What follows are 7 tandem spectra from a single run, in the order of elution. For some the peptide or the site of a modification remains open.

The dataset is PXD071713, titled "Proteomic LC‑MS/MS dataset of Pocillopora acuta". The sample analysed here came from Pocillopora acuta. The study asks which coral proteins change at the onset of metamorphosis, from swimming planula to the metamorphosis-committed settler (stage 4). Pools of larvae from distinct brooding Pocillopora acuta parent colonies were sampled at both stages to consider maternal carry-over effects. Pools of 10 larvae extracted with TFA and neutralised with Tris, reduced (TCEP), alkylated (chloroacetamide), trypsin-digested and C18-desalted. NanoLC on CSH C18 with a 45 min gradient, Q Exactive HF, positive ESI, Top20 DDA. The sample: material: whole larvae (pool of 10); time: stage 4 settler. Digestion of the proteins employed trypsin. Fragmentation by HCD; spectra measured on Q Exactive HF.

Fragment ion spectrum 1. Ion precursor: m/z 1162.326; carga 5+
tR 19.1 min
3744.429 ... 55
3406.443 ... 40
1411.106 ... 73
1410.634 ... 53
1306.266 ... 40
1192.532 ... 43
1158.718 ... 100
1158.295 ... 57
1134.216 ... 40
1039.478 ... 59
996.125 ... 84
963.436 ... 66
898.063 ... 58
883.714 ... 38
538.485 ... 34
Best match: no reliable match

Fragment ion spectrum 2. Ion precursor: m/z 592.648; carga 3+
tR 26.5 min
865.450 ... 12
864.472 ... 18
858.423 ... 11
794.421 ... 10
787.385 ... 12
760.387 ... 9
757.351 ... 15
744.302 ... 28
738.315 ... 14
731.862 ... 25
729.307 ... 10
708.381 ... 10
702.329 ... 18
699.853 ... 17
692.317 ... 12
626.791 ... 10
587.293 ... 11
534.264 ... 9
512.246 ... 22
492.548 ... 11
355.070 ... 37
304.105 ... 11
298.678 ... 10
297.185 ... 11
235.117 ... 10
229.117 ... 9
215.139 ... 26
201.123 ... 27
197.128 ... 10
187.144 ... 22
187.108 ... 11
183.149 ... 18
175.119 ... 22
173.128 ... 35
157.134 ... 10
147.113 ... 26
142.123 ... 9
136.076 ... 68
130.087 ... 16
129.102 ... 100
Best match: SLKDEEPIGVDPAHLR
Reliability: high, 85%
Matched intensity: 18% | Order not fixed by the main ion series: S1-L2, K3-E6, P7-I8, G9-V10, P12-L15
Fragment matches:
173.128  a2
175.119  y1
201.123  b2
297.185  y5++
702.329  b6
708.381  y6
864.472  y8

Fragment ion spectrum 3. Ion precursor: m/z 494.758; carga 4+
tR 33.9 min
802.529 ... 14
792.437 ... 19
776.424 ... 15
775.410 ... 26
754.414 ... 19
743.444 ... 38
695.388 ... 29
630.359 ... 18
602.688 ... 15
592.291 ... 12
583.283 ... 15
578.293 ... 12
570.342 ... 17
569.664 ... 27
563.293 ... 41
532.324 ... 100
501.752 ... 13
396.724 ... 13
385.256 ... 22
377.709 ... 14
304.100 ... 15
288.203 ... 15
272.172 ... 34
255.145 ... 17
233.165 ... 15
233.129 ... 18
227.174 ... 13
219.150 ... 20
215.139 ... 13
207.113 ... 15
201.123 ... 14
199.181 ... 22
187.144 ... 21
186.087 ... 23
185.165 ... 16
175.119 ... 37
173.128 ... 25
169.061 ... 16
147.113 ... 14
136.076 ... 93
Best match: unidentified

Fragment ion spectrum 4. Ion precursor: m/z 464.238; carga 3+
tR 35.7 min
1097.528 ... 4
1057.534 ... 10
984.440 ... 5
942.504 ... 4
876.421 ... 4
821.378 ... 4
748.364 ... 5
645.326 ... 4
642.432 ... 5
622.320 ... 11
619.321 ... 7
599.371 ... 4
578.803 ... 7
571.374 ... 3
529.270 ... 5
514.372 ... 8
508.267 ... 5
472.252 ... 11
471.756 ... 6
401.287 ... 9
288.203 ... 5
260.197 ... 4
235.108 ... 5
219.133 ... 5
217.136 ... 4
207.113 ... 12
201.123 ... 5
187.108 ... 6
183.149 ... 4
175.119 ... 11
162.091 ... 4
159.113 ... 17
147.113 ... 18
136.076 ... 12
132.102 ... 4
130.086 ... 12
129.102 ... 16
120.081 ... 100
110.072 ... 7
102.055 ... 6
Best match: HPRSIEYWFR
Reliability: very low, 25%
Also possible: ISSLRNQEEADK as its M+1 isotope (very low, 20%)
Another sequence also explains some of the peaks.
Fragment matches (best match):
102.055  Imm-E
110.072  Imm-H
120.081  Imm-F
136.076  Imm-Y
175.119  y1
187.108  b3-H2O++
508.267  y3
578.803  y8++
Likely interfering peptide: SREVFEQLLLR, 3+, precursor 463.93. Ions: y2 288.203, y3 401.287, b4 472.252, y4 514.372, b5 619.321, y5 642.432, b6 748.364, b7 876.421

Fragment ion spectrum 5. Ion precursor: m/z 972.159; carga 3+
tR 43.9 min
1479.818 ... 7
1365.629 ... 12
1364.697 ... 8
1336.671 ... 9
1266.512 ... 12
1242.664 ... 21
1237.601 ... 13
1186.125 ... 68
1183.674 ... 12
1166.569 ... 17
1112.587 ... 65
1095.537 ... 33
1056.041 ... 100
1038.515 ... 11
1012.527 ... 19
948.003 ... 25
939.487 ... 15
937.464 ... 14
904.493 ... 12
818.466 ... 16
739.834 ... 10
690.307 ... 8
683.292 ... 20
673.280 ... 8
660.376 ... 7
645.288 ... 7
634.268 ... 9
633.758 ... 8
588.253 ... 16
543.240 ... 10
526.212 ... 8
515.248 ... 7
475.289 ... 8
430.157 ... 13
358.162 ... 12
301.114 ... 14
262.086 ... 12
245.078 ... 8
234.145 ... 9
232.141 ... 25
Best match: no confident match
Some peaks fit a peptide that may have been co-isolated: NM(ox)ITGTSQADC(cam)AVLVVAAGTGEFEAGISK, 3+, precursor 971.80. Ions: y2 234.145, b2 262.086, y5 475.289, y9 937.464, y10 1038.515, y11 1095.537, y12 1166.569, y13 1237.601, b12 1266.512, y14 1336.671

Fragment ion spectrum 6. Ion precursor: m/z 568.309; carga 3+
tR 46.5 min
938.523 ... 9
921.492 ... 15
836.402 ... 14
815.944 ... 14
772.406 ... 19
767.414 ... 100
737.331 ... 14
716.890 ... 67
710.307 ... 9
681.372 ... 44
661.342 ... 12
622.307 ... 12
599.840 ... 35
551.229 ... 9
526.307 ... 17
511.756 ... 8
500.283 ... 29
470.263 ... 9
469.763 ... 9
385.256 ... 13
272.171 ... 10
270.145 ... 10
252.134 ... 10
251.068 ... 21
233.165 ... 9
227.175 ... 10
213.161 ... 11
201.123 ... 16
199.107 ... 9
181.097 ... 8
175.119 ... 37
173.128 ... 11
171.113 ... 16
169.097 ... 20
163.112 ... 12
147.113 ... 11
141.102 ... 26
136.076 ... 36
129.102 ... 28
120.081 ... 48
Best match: no reliable match

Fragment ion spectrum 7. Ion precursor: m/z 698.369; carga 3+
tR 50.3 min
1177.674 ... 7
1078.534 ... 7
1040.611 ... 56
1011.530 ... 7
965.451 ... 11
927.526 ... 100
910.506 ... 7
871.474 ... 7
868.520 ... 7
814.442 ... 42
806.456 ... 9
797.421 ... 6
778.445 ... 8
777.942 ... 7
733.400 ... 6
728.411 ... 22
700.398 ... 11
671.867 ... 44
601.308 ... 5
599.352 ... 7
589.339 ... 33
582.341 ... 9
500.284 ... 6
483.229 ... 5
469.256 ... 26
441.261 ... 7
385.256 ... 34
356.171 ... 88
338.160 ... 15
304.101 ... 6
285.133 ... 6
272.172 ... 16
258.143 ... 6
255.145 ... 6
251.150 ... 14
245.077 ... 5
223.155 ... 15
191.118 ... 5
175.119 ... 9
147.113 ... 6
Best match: no confident match